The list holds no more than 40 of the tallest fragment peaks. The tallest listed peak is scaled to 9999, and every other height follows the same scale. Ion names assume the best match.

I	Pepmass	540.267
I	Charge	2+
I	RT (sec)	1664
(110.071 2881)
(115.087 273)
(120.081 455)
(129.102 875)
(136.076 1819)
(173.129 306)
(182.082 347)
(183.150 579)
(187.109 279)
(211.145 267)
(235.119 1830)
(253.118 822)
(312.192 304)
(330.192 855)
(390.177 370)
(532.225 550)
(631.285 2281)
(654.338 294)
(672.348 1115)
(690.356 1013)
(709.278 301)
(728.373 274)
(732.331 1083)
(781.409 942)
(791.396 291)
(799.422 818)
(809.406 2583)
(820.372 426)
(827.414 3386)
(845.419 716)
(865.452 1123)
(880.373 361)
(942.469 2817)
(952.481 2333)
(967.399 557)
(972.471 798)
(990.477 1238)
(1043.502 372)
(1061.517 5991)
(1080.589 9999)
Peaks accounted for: 253.118 = y2 +YA | 390.177 = y3 +H | 631.285 = y6 +PGS | 732.331 = y7 +T | 845.419 = y8 +L | 942.469 = y9 +P | 235.119 = b2 +HP | 690.356 = b7 | 827.414 = b8 +H | 990.477 = b9 +Y | 330.192 = b3-H2O | 672.348 = b7-H2O | 809.406 = b8-H2O | 972.471 = b9-H2O | 799.422 = a8 | 183.150 = internal PL-CO | 211.145 = internal PL | 312.192 = internal PLT | 110.071 = H immonium | 136.076 = Y immonium
First choice: HPLTPGSHYA [99%]
Modified residues: none; Intensity explained: 51%; Bond coverage: 7 of 9; Protein: Calcium release-activated calcium channel protein 1 (ORAI1, Q96D31); Position in protein: 292-301

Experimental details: The sample comes from Homo sapiens. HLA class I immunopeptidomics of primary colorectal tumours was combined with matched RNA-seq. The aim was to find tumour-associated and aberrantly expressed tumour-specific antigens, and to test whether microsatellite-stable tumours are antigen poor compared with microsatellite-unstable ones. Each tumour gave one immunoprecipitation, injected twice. Sample details: material: primary tumor tissue (colon); clinical group: colorectal adenocarcinoma; extract: HLA class I peptides (W6/32 immunoprecipitation). No protease was used to prepare these peptides. Spectra were acquired on Orbitrap Ascend.